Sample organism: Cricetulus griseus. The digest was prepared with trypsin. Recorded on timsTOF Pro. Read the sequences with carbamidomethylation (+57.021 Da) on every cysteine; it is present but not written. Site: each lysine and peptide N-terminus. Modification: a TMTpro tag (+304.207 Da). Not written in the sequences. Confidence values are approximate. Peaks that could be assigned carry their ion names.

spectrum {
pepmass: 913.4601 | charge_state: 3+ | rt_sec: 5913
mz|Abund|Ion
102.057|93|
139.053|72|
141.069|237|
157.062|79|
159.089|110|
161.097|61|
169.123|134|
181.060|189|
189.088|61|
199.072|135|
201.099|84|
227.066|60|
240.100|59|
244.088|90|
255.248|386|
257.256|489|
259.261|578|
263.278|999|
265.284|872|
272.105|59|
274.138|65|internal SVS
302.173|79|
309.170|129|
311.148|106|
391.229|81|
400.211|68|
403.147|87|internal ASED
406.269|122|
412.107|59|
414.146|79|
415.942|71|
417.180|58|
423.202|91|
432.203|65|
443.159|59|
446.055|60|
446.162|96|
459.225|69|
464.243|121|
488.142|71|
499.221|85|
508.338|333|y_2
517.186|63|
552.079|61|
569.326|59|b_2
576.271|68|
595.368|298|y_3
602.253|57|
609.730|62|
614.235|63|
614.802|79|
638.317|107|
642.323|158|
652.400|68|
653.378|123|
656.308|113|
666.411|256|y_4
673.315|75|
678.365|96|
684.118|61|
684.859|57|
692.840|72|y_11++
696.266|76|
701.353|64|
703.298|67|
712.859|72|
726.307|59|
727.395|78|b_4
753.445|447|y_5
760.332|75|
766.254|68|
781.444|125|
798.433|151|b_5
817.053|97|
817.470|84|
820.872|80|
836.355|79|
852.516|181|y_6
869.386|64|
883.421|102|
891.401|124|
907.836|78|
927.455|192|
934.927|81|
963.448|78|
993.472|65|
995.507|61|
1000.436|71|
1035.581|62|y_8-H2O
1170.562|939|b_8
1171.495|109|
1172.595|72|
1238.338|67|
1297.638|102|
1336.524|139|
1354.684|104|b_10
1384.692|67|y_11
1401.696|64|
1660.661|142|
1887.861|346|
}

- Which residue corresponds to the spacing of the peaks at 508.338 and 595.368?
  The residue matching the gap of 87.030 is serine (S), residue mass 87.032.

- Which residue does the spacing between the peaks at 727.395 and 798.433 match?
  The difference is 71.038, which corresponds to alanine (A), residue mass 71.037.

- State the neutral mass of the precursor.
  2737.358 Da, the result of (m/z minus 1.00728) times 3.

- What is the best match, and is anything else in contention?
  TYASAEQDLASEDNSVSASGK
Match confidence: firm

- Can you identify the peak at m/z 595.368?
  Ion y_3 is the peak at m/z 595.368: the last 3 residues (SGK), charge 1+.

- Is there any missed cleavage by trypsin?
  Zero missed sites.

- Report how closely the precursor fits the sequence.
  The m/z should be 913.4586 in theory, so the error is +1.7 ppm.